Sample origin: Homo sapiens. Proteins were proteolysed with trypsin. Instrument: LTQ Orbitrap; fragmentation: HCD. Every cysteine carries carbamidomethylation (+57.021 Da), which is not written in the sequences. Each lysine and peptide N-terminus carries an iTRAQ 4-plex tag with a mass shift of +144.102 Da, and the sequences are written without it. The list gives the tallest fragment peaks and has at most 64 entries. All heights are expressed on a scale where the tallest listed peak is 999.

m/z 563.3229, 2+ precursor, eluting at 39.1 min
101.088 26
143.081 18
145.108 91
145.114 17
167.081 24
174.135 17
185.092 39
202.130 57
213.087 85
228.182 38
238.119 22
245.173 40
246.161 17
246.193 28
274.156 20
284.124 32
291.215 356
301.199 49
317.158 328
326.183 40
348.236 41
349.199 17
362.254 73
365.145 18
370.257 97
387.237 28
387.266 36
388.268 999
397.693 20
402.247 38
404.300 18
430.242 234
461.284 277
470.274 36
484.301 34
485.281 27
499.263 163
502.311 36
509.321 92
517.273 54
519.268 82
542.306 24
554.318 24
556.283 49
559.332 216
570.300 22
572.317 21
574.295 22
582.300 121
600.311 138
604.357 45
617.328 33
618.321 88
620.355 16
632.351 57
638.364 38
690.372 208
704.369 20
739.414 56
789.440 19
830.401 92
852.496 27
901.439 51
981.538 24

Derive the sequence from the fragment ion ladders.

Converting the precursor at m/z 563.3229 (2+) to neutral mass gives 1124.631 Da.

Series: y; read from: C-terminus; start: water plus a proton (19.018):
y1 291.215: +272.197 = K(+144.10)
y2 362.254: +71.039 = A
y3 509.321: +147.067 = F
y4 638.364: +129.043 = E
y5 739.414: +101.050 = T
y6 852.496: +113.082 = L/I
How far from the last y ion to MH+? 273.14 = E with the terminal +144.10

b series (read from the N-terminus; start 1.007, a proton):
b1 274.156: +273.149 = E with the terminal +144.10
b2 387.237: +113.081 = L/I
b4 617.328: +230.091 = perhaps E + T, or M + V (order unknown)
From the end of the b ladder to the whole peptide (MH+, less water): 490.30 = unidentified residues

ELTEFAK is the matched peptide, and its calculated mass is 1124.632 Da. Caveat: nothing in these steps tells L from I.

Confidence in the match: very strong, 99%
Interpreted peaks:
145.108,cleaved tag
246.161,a1
274.156,b1
291.215,y1
362.254,y2
387.237,b2
470.274,b3-H2O
509.321,y3
554.318,p-H2O(2+)
617.328,b4
620.355,y4-H2O
638.364,y4
739.414,y5
852.496,y6